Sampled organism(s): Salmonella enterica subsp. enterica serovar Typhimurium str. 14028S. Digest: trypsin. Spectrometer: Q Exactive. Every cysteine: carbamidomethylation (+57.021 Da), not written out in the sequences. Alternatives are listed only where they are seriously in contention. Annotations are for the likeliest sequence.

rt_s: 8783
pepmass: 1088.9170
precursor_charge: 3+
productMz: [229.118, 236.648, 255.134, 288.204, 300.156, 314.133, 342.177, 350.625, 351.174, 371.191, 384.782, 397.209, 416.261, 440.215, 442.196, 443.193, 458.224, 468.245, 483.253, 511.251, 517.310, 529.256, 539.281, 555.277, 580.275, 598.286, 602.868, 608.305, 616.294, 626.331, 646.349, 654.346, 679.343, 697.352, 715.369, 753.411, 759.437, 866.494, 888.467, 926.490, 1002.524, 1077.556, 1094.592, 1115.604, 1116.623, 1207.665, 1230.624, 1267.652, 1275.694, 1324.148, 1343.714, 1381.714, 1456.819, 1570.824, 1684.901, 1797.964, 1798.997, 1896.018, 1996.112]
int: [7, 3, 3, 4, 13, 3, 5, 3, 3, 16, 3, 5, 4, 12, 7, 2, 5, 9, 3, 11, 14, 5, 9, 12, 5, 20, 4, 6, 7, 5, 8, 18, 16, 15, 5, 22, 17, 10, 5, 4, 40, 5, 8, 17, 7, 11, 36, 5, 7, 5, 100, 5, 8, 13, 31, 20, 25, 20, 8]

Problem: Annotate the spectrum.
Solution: 288.204 y2 +LR; 416.261 y3 +Q; 517.310 y4 +T; 646.349 y5 +E; 759.437 y6 +L; 888.467 y7 +E; 1002.524 y8 +N; 1115.604 y9 +I; 1230.624 y10 +D; 1343.714 y11 +I; 1456.819 y12 +I; 1570.824 y13 +N; 1684.901 y14 +N; 1797.964 y15 +I; 1996.112 y17 +VV; 1275.694 y22^2; 229.118 b2 +DI; 300.156 b3 +A; 371.191 b4 +A; 458.224 b5 +S; 529.256 b6 +A; 616.294 b7 +S; 715.369 b8 +V; 440.215 b5-H2O; 511.251 b6-H2O; 598.286 b7-H2O; 697.352 b8-H2O; 314.133 int(PES); 342.177 int(INN); 442.196 int(PESQ); 555.277 int(PESQL); 654.346 int(PESQLV)

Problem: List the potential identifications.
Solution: DIAASASVPESQLVVINNIIDINELETQLR
ID confidence: 0.99

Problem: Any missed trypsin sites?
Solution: Missed cleavages: none.

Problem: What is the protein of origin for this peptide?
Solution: Cytoplasmic protein (STM14_2888, A0A0F6B486, Salmonella typhimurium), residues 55 to 84 (other genes whose proteins hold it: 4).